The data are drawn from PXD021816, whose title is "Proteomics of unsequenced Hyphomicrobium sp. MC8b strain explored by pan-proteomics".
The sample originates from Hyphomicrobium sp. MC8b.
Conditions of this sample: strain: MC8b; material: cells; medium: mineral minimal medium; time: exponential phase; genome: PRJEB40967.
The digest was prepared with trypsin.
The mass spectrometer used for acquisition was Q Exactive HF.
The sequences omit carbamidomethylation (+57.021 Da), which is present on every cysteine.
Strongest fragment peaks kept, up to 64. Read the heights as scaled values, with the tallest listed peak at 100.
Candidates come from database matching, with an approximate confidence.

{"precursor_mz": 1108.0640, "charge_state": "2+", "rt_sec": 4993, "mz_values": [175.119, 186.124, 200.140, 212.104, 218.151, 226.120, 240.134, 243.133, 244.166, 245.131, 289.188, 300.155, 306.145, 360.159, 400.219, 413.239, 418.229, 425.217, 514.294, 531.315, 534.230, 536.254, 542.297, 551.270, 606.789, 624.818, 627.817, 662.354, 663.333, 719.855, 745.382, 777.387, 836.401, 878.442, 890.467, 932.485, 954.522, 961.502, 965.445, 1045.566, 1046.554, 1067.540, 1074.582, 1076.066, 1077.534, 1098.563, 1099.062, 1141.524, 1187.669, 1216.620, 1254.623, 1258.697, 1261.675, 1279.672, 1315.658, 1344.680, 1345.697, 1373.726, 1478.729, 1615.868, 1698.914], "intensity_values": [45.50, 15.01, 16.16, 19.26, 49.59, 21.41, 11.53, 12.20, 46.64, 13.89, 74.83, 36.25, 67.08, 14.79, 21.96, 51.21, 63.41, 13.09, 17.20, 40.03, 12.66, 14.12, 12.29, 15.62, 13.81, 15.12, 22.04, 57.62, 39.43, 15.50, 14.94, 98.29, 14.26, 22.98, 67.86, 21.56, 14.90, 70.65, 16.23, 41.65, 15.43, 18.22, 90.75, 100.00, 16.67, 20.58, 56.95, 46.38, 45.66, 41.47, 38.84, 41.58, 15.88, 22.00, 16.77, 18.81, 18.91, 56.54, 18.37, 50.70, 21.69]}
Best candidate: TGFFM(+15.99)GGKDAILALDMIEAAK
ID confidence: high
PTMs: oxidation on M5 | Chemical formula: C99H159N23O30S2 | Error: +3.2 ppm | Matched intensity: 71% | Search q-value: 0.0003 | Neutral mass: 2214.113 Da | Order not fixed by the main ion series: T1-F3, F4-M5, G6-K8, A20-K21
Ion assignments: 1076.07 p-CH4SO++; 777.39 y7; 1074.58 y10; 289.19 y3; 961.50 y9; 890.47 y8; 306.15 b3; 418.23 y4; 662.35 y6; 1099.06 p-H2O++; 1373.73 y13; 413.24 DAIL internal; 1615.87 y16; 218.15 y2; 1141.52 b11; 1187.67 y11; 1258.70 y12; 531.32 y5; 663.33 b13++; 1254.62 b12; 300.16 DAI internal; 627.82 b12++; 400.22 y4-H2O; 1698.91 y17-CH4SO; 514.29 y5-NH3; 1077.53 b11-CH4SO; 200.14 y2-H2O; 186.12 GK internal; 360.16 LDM internal; 536.25 b5-CH4SO; 245.13 MI internal; 243.13 IE internal